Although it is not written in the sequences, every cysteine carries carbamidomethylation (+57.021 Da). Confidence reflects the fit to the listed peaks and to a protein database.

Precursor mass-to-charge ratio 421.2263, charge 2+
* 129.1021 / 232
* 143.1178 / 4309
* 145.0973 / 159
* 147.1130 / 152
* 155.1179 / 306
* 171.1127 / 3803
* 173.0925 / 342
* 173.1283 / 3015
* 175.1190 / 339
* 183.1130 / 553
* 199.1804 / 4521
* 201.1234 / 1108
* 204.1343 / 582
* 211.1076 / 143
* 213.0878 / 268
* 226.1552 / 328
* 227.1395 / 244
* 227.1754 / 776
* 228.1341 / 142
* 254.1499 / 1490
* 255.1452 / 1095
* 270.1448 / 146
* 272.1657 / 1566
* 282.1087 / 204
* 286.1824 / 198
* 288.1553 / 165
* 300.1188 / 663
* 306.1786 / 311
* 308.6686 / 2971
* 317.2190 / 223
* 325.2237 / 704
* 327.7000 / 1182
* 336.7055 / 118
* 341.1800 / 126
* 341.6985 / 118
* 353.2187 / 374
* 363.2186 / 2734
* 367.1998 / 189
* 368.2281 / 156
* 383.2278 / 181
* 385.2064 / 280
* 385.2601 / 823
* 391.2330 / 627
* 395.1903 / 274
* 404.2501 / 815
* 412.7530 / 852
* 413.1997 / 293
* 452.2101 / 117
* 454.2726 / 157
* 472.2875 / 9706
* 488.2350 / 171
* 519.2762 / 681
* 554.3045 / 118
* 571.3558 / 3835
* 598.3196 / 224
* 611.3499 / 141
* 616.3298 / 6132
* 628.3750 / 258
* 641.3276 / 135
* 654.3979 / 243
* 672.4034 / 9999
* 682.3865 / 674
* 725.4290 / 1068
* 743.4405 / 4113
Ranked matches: unassigned
Observed mass: 840.438 Da

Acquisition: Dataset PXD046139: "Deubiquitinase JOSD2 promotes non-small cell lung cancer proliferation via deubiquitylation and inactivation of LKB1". Sampled organism(s): Homo sapiens. Peptides were produced with trypsin as the protease. For these measurements the instrument was Q Exactive Plus and fragmentation was done by HCD.